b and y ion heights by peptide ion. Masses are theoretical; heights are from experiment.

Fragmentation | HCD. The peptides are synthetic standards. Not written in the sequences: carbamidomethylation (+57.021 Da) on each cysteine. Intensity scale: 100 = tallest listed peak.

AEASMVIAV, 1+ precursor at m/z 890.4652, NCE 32
189.123 14 = y2, 201.087 46 = b2, 272.124 45 = b3, 302.207 6 = y3, 359.156 45 = b4,
490.197 91 = b5, 589.265 100 = b6, 702.349 19 = b7, 773.386 13 = b8

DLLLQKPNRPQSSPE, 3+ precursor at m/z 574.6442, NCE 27
148.060 8 = y1, 229.118 49 = b2, 245.113 99 = y2, 332.145 5 = y3, 342.202 30 = b3,
455.286 8 = b4, 539.822 3 = b9^2, 570.294 11 = y10^2, 583.345 5 = b5, 634.323 13 = y11^2,
652.378 3 = b11^2, 690.865 69 = y12^2, 695.894 7 = b12^2, 739.410 91 = b13^2, 747.407 100 = y13^2,
1011.485 17 = y9, 1139.580 3 = y10

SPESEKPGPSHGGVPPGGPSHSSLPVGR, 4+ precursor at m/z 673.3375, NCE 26
175.119 2 = y1, 185.092 12 = b2, 314.135 13 = b3, 401.167 4 = b4, 426.738 8 = y8^2,
428.262 12 = y4, 448.905 12 = y14^3, 455.219 2 = b9^2, 498.735 2 = b10^2, 518.780 5 = y10^2,
530.209 8 = b5, 541.346 2 = y5, 547.291 2 = y11^2, 565.629 9 = y18^3, 567.265 12 = b11^2,
575.802 3 = y12^2, 595.775 7 = b12^2, 624.286 16 = b13^2, 628.378 9 = y6, 658.304 10 = b6,
659.313 22 = b21^3, 672.855 100 = y14^2, 678.349 39 = y22^3, 688.324 13 = b22^3, 715.410 18 = y7,
717.335 3 = b23^3, 721.047 14 = y23^3, 750.900 4 = y16^2, 755.357 7 = b7, 764.061 9 = y24^3,
779.410 16 = y17^2, 787.380 4 = b25^3, 793.072 23 = y25^3, 827.895 6 = b18^2, 836.086 17 = y26^3,
839.410 3 = b27^3, 852.469 3 = y8, 919.937 5 = b20^2, 996.463 3 = b10, 1346.634 3 = b14

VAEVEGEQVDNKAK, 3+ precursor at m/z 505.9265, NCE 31
147.113 17 = y1, 171.113 86 = b2, 218.150 15 = y2, 230.648 1 = y4^2, 288.161 2 = y5^2,
300.155 38 = b3, 337.695 2 = y6^2, 346.245 7 = y3, 399.224 5 = b4, 401.725 6 = y7^2,
460.288 23 = y4, 466.246 2 = y8^2, 494.757 39 = y9^2, 528.266 7 = b5, 559.278 61 = y10^2,
575.315 44 = y5, 585.288 3 = b6, 608.812 64 = y11^2, 673.333 82 = y12^2, 708.852 100 = y13^2,
714.330 2 = b7, 802.442 25 = y7, 842.389 6 = b8, 931.484 7 = y8, 988.506 38 = y9,
1117.548 24 = y10, 1216.617 4 = y11

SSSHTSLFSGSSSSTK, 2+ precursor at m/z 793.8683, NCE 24
147.113 21 = y1, 399.162 50 = b4, 500.210 76 = b5, 587.242 23 = b6, 653.310 16 = y7,
663.320 70 = y13^2, 700.326 30 = b7, 706.836 45 = y14^2, 750.352 17 = y15^2, 847.394 33 = b8,
887.411 63 = y9, 934.427 14 = b9, 1000.495 29 = y10, 1087.527 100 = y11, 1188.574 78 = y12

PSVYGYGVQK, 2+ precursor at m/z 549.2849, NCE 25
147.113 15 = y1, 185.092 76 = b2, 275.171 13 = y2, 284.160 55 = b3, 374.240 3 = y3,
407.708 3 = y7^2, 431.261 18 = y4, 447.224 21 = b4, 457.243 4 = y8^2, 500.759 1 = y9^2,
504.245 3 = b5, 594.325 13 = y5, 651.346 69 = y6, 667.309 5 = b6, 724.330 4 = b7,
814.409 100 = y7, 823.398 6 = b8, 913.478 60 = y8, 951.457 6 = b9, 1000.510 57 = y9

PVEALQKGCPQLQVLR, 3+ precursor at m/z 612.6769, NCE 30
175.119 30 = y1, 197.128 76 = b2, 288.203 8 = y2, 326.171 35 = b3, 387.271 8 = y3,
397.208 20 = b4, 427.266 22 = y7^2, 492.253 11 = b9^2, 515.330 14 = y4, 599.840 27 = y10^2,
628.414 24 = y5, 663.869 20 = y11^2, 720.411 33 = y12^2, 725.380 39 = b13^2, 755.930 37 = y13^2,
820.451 100 = y14^2, 853.525 37 = y7, 869.985 44 = y15^2, 1070.578 35 = y9, 1198.672 15 = y10

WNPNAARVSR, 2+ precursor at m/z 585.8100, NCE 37
175.119 47 = y1, 262.151 5 = y2, 301.130 14 = b2, 330.201 2 = y6^2, 361.219 6 = y3,
387.222 2 = y7^2, 435.749 100 = y8^2, 492.770 35 = y9^2, 498.754 4 = b9^2, 588.358 3 = y5,
659.395 3 = y6, 773.438 4 = y7, 870.490 33 = y8, 984.533 5 = y9, 996.501 8 = b9

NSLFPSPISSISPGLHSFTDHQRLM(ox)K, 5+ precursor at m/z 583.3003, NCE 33
147.113 28 = y1, 202.082 31 = b2, 294.148 5 = y2, 315.164 89 = y7^3, 315.166 89 = b3,
414.729 34 = y6^2, 462.235 71 = b4, 472.243 7 = y7^2, 472.566 10 = y11^3, 559.287 10 = b5,
561.619 89 = y14^3, 563.333 6 = y4, 590.630 56 = y15^3, 639.817 19 = y10^2, 646.320 34 = b6,
657.335 8 = y17^3, 686.346 18 = y18^3, 691.392 11 = y5, 708.346 37 = y11^2, 743.372 11 = b7,
764.888 11 = y12^2, 793.399 30 = y13^2, 828.451 19 = y6, 841.925 100 = y14^2, 885.441 85 = y15^2,
941.983 10 = y16^2, 1029.015 21 = y18^2, 1191.594 7 = y9, 1278.626 8 = y10

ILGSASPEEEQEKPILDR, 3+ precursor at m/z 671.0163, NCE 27
175.119 4 = y1, 227.175 17 = b2, 284.197 3 = b3, 290.146 1 = y2, 371.229 2 = b4,
371.235 2 = y6^2, 403.230 1 = y3, 442.266 1 = b5, 613.367 8 = y5, 628.828 1 = y10^2,
693.349 2 = y11^2, 741.462 2 = y6, 741.875 29 = y12^2, 785.391 22 = y13^2, 820.910 12 = y14^2,
864.426 8 = y15^2, 884.436 8 = b9, 892.937 100 = y16^2, 949.479 15 = y17^2, 1127.605 1 = y9,
1482.743 2 = y12

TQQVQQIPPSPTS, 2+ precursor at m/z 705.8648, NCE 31
207.098 1 = y2, 230.114 6 = b2, 304.150 13 = y3, 358.172 9 = b3, 457.241 7 = b4,
488.235 5 = y5, 585.288 100 = y6, 585.299 100 = b5, 698.372 3 = y7, 713.358 6 = b6,
826.430 8 = y8, 826.442 8 = b7

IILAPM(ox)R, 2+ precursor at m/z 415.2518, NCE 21
227.175 44 = b2, 302.168 2 = y5^2, 340.259 8 = b3, 358.710 4 = y6^2, 411.297 2 = b4,
419.207 14 = y3, 490.244 19 = y4, 603.328 100 = y5, 716.412 7 = y6

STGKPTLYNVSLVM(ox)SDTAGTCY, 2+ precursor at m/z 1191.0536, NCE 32
182.081 2 = y1, 189.087 2 = b2, 342.112 100 = y2, 374.203 8 = b4, 443.159 16 = y3,
471.256 3 = b5, 500.181 9 = y4, 571.218 12 = y5, 572.304 8 = b6, 574.801 1 = b11^2,
672.266 9 = y6, 685.388 19 = b7, 754.395 2 = b14^2, 848.451 20 = b8, 874.325 2 = y8,
905.948 2 = b17^2, 962.494 13 = b9, 969.977 1 = b19^2, 1021.360 7 = y9, 1061.563 27 = b10,
1120.429 3 = y10, 1148.595 10 = b11, 1261.679 18 = b12, 1360.747 21 = b13, 1507.782 7 = b14,
1594.815 2 = b15, 1709.841 4 = b16, 1810.889 2 = b17, 1881.926 3 = b18, 1938.948 2 = b19